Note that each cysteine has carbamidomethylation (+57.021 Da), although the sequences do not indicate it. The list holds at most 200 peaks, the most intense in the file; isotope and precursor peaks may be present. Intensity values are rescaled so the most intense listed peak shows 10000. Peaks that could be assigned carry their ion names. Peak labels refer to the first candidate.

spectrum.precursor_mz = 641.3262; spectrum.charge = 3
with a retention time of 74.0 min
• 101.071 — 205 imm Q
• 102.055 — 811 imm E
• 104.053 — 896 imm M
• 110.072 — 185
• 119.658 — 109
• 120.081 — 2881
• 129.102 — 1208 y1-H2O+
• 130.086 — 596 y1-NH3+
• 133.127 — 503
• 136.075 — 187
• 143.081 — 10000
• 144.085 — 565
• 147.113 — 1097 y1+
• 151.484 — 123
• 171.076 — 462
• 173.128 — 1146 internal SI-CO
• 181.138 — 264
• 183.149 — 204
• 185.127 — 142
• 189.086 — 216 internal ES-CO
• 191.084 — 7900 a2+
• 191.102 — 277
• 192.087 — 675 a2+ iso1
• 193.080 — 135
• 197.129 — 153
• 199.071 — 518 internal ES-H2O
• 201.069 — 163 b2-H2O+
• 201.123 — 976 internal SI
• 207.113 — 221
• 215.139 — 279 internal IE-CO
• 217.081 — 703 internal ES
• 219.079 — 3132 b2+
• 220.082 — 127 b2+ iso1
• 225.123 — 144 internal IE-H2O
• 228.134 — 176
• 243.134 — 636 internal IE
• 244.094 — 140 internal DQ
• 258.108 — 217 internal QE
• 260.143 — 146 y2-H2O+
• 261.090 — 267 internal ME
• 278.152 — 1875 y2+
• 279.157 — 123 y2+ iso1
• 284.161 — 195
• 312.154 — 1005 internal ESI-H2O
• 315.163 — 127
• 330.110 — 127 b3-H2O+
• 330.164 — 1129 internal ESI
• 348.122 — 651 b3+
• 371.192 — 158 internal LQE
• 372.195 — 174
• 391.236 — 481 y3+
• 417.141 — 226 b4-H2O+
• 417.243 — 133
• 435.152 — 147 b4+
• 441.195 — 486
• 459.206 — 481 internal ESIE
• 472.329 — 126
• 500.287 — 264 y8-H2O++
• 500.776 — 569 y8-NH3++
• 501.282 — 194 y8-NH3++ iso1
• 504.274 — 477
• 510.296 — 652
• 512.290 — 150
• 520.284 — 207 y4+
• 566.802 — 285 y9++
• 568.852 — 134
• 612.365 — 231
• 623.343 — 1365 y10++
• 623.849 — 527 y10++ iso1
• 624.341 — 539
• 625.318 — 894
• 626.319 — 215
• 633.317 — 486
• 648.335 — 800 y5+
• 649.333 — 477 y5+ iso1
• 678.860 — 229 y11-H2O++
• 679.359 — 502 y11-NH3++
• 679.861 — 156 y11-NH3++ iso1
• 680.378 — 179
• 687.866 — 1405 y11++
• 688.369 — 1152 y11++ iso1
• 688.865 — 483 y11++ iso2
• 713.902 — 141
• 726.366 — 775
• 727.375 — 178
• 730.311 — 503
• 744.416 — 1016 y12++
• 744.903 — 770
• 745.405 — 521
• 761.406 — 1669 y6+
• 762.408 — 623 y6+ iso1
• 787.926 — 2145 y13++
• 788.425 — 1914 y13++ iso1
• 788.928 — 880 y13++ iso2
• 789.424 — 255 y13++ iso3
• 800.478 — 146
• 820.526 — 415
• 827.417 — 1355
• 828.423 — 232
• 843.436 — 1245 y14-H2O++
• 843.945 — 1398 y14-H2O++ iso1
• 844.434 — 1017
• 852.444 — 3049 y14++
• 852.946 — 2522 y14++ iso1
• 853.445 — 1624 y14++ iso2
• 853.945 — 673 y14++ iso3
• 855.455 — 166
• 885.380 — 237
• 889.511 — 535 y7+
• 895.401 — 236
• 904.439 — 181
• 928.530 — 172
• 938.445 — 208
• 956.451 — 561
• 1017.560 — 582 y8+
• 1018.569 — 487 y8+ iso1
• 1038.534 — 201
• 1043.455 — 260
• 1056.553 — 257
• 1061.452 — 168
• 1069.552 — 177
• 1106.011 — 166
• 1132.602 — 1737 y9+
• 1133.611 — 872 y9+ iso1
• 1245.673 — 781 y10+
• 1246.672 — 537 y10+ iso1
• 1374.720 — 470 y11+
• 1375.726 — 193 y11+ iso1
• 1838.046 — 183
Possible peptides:
#1 SMESIEIDQKLQEIMK - 99%
Modified residues: none
Mass error: +1.6 ppm
Matched intensity: 67%

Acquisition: Origin (species): Homo sapiens. Conditions of this sample: extract: whole proteome; method: triplex SILAC (light/medium/heavy), basic reversed-phase fractionation, Q Exactive; silac mix: light lenalidomide 1 uM, medium lenalidomide 10 uM, heavy DMSO; fraction: 08. Proteins were digested with trypsin. Fragmentation was done with HCD.